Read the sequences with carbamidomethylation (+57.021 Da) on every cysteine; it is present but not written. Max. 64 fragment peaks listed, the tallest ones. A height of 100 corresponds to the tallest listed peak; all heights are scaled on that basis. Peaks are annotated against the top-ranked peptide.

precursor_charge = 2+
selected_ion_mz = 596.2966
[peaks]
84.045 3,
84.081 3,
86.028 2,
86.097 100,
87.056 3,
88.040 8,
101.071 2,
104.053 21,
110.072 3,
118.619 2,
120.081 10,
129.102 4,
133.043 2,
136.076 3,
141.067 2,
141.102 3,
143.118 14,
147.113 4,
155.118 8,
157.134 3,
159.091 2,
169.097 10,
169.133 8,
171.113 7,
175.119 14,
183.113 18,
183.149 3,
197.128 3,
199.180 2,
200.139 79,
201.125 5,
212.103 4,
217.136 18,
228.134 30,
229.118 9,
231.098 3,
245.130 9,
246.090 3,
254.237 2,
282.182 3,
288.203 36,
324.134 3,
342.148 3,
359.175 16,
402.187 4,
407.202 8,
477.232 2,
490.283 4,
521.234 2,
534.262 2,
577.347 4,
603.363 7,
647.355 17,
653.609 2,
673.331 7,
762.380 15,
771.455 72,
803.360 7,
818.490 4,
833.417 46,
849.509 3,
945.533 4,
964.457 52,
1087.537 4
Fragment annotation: [(175.119, "y1+ +R"), (288.203, "y2+ +L"), (647.355, "y5+ +LMD"), (762.380, "y6+ +D"), (833.417, "y7+ +A"), (964.457, "y8+ +M"), (228.134, "b2+ +NL"), (359.175, "b3+ +M"), (342.148, "b3-NH3+"), (87.056, "a1+"), (200.139, "a2+"), (201.125, "internal DL-CO"), (217.136, "internal LM-CO"), (229.118, "internal DL"), (245.130, "internal LM"), (86.097, "Imm-L/I"), (88.040, "Imm-D"), (104.053, "Imm-M")]
Top hit: NLMADLMDLR [very high]
Monoisotopic mass: 1190.5788 Da
Mass error: -0.1 ppm
Intensity explained: 64%
Backbone bonds with an ion: 6 of 9
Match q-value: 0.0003
Source protein: All-trans-retinol 13,14-reductase (NEMVEDRAFT_v1g183264, A7RY06)
Position in protein: 611-620
Taxon: Nematostella vectensis

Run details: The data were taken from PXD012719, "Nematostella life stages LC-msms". Material from Nematostella vectensis was analysed. Proteins were cut into peptides with trypsin. Note that the instrument was Q Exactive. Fragment peaks have been charge-reduced to 1+ wherever their charge could be determined.